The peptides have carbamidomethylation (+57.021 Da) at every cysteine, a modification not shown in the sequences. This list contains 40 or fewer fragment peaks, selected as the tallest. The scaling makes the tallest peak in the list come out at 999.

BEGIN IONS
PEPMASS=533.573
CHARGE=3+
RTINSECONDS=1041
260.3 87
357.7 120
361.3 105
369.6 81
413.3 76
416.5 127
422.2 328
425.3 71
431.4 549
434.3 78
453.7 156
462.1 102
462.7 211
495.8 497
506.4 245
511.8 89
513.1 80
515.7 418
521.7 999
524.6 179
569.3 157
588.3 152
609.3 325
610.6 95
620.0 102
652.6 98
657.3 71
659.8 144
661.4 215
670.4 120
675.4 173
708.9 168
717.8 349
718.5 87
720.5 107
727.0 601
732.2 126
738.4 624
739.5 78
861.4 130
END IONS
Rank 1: FHSSESGEEM(+15.99)TTLK
How sure: 99%
Not ruled out: none found
Modifications: oxidation on M10
Matched intensity: 62%
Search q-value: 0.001
Source protein: Heat shock protein 83 (HSP83, P12861)
Taxon: Trypanosoma brucei
Assignments:
260.3 y_2
361.3 y_3
609.3 y_5
738.4 y_6
434.3 y_7++
462.7 y_8++
506.4 y_9++
588.3 b_5
675.4 b_6
732.2 b_7
861.4 b_8
431.4 b_8++
495.8 b_9++
569.3 b_10++
620.0 b_11++
670.4 b_12++
727.0 b_13++
720.5 y_6-H2O
425.3 y_7-H2O++
657.3 b_6-H2O
357.7 b_7-H2O++
422.2 b_8-H2O++
661.4 b_12-H2O++
739.5 y_6 isotope

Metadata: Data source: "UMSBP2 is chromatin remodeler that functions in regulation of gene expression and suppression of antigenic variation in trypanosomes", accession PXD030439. Biological source: Trypanosoma brucei. Sample details: material: cell lysate; treatment: affinity pull-down with TbUMSBP2 bait; extract: high-salt eluate, SDS-PAGE gel band, tryptic digest. Digestion: trypsin. Instrument: LTQ Orbitrap (fragmentation by CID). Expect fragment mass errors of up to 0.5 m/z.